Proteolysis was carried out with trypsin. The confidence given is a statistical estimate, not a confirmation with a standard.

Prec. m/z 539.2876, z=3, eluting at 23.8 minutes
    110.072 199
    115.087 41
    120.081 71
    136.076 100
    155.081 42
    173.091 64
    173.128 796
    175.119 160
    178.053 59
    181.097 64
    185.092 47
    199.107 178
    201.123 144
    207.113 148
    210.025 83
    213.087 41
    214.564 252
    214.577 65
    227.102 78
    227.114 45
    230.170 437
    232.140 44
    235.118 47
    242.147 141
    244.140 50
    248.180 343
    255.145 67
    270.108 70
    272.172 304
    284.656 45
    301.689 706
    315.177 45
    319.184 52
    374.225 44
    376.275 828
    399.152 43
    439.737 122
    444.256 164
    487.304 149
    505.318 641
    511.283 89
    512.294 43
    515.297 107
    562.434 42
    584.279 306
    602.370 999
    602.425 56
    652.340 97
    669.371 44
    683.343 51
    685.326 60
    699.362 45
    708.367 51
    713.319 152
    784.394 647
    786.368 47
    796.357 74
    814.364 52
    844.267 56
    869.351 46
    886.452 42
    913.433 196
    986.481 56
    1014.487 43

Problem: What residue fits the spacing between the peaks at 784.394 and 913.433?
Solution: The peaks are 129.039 apart, matching glutamate (E) with residue mass 129.043.

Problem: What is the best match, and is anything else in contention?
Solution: TVSRAPGDETPEK[+229.1629] (0.99)

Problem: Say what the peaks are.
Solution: 155.081 (int PG); 173.128 (a2); 181.097 (int TP-H2O); 199.107 (int TP); 201.123 (b2); 227.102 (int PE); 230.170 (cleaved tag); 244.140 (int SR); 270.108 (int PGD); 301.689 (y3(2+)); 315.177 (int SRA); 376.275 (y1); 399.152 (int PGDE); 444.256 (b4); 487.304 (y2-H2O); 505.318 (y2); 515.297 (b5); 602.370 (y3); 652.340 (b7-NH3); 669.371 (b7); 699.362 (y11-H2O(2+)); 708.367 (y11(2+)); 784.394 (b8); 913.433 (b9); 1014.487 (b10)